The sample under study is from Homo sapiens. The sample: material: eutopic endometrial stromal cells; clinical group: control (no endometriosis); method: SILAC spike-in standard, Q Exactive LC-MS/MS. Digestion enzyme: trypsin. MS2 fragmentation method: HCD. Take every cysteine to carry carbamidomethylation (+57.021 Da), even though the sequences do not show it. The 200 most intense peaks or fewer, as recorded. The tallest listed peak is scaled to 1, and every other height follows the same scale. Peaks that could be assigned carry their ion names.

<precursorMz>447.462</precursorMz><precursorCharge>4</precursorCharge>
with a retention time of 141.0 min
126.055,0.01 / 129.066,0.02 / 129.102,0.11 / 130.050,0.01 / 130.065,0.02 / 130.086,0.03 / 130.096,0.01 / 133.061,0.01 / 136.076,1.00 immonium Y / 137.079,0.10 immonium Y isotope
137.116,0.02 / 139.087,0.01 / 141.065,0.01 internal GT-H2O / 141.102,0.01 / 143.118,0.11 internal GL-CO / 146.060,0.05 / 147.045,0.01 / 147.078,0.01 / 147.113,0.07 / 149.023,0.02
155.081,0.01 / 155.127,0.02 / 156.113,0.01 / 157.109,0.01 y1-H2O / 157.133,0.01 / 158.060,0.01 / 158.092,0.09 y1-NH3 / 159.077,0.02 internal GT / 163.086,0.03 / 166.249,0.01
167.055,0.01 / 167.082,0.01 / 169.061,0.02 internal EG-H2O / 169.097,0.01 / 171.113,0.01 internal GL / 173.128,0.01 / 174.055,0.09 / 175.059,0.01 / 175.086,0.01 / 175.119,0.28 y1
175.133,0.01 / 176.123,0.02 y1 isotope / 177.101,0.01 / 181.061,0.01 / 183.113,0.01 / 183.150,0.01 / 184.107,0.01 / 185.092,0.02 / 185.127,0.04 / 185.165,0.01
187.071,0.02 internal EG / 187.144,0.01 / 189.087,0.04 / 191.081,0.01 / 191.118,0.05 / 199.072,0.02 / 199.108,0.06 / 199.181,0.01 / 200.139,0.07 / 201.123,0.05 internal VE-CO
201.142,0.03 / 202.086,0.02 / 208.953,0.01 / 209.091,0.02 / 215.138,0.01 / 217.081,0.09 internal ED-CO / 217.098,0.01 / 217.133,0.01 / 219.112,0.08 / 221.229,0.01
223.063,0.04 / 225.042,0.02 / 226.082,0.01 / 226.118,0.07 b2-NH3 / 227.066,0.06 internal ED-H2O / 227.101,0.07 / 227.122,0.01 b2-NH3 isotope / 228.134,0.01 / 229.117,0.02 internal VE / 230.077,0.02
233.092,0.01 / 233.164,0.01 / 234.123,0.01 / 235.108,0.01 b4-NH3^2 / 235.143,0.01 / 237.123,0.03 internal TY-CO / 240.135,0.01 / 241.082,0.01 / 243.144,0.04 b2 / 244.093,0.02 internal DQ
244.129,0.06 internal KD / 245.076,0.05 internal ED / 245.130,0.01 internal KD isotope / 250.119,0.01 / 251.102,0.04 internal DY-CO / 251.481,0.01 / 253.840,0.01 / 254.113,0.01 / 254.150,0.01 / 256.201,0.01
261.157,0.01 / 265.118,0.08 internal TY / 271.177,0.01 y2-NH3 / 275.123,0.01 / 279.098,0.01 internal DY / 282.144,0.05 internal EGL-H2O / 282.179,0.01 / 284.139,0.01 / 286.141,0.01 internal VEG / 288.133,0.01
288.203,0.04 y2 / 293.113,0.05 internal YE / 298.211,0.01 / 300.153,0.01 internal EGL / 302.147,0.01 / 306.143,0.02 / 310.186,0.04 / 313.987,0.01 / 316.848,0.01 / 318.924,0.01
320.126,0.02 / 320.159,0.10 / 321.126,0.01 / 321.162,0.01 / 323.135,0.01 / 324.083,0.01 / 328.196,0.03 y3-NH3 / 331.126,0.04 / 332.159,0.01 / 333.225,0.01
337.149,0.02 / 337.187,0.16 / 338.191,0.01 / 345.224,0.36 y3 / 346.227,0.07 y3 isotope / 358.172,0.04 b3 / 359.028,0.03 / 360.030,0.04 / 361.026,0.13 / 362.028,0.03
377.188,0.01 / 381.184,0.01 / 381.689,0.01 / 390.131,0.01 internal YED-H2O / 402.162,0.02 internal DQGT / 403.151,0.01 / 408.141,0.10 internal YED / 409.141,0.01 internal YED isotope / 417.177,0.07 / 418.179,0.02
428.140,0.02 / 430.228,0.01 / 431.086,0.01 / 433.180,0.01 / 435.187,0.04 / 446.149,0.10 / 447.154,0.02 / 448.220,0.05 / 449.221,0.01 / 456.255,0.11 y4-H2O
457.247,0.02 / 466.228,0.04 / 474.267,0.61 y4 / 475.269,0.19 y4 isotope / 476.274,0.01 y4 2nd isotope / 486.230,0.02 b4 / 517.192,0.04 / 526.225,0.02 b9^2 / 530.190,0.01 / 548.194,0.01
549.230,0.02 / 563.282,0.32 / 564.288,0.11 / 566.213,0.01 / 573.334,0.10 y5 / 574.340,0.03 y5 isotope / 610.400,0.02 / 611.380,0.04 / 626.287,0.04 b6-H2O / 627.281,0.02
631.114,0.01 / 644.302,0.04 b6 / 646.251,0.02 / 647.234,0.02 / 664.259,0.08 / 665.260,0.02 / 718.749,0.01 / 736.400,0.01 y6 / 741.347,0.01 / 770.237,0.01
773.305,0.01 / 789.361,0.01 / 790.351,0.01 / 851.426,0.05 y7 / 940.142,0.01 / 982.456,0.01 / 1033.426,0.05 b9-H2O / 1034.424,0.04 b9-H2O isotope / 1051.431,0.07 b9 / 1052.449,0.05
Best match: NKDQGTYEDYVEGLR [99%]
Modified residues: none; Molecular formula: C76H115N21O29; Intensity explained: 55%; Cleavages seen: 11 of 14; Protein: Myosin light polypeptide 6 (MYL6, P60660); Protein positions: 80-94; Species: Homo sapiens; Neutral mass: 1785.819 Da; Stretches of unproven order: N1-K2, G5-T6, Y7-E8